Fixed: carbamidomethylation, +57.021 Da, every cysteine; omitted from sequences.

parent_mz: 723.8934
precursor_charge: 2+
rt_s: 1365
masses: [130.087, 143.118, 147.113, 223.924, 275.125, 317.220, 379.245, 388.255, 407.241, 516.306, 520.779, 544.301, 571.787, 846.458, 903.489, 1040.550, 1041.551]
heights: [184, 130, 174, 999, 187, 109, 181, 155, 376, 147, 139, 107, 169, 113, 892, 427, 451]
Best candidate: AVVHHGGAGTTAAGLK (highly likely)
Chemical formula: C62H103N21O19; Theoretical neutral mass: 1445.7739 Da; Explained intensity: 74%; Backbone bonds with an ion: 5 of 15; Protein's organism: Cajanus cajan; Measured neutral mass: 1445.772 Da
Fragment matches: y1 +K = 147.11; y3 +GL = 317.22; y4 +A = 388.26; y11 = 903.49; y12 +H = 1040.55; y12++ = 520.78; b4 = 407.24; b5 +H = 544.30; y1-NH3 = 130.09; a2 = 143.12; a4 = 379.25; a5 = 516.31; internal HH = 275.13; y12 M+1 = 1041.55

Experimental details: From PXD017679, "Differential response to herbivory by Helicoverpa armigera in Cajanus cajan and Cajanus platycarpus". This sample is of Cajanus cajan origin. The sample: material: leaf. Proteins were digested with trypsin. Measured on Q Exactive HF.